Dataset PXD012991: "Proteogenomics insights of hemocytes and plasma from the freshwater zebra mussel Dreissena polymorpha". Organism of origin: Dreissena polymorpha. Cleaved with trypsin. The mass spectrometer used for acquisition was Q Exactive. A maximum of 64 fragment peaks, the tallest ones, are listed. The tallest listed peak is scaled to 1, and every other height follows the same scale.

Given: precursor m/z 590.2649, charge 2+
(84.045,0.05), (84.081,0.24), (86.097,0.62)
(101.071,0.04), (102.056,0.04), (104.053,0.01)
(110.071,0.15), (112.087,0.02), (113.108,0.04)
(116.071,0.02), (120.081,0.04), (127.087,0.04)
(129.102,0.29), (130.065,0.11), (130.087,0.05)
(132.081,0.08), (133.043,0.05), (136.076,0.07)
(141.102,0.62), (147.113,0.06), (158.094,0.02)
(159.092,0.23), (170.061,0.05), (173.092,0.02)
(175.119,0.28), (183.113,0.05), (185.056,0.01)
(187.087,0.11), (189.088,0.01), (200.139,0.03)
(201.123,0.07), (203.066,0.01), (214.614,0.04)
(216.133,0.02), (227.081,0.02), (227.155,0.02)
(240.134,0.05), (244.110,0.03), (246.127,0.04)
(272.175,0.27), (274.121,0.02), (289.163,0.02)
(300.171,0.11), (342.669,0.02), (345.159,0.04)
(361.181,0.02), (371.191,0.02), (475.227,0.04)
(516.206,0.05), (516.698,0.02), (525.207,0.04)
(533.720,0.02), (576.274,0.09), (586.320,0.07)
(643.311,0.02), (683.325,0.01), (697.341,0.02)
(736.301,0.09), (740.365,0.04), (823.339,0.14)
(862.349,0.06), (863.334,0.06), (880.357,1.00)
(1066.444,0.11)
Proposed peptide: IWGSC[+57.0215]TNADR
How sure: almost certain
PTMs: carbamidomethylation on C5; Molecular formula: C48H74N16O17S; Monoisotopic mass: 1178.5139 Da; Share of listed intensity explained: 54%; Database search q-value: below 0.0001; From protein: GH16 domain-containing protein (DPMN_188878, A0A9D4DRI8); Residues: 222-231; Protein's organism: Dreissena polymorpha; Neutral mass: 1178.515 Da; Stretches of unproven order: A8-D9
Peak labels: 880.357 = y8, 86.097 = L/I immonium, 175.119 = y1, 272.175 = a2, 159.092 = W immonium, 823.339 = y7, 1066.444 = y9, 300.171 = b2, 736.301 = y6, 576.274 = y5, 863.334 = y8-NH3, 862.349 = y8-H2O, 133.043 = C(cam) immonium, 475.227 = y4, 525.207 = y9-NH3++, 244.110 = internal WG, 533.720 = y9++, 361.181 = y3, 112.087 = R-NH3 immonium, 158.094 = y1-NH3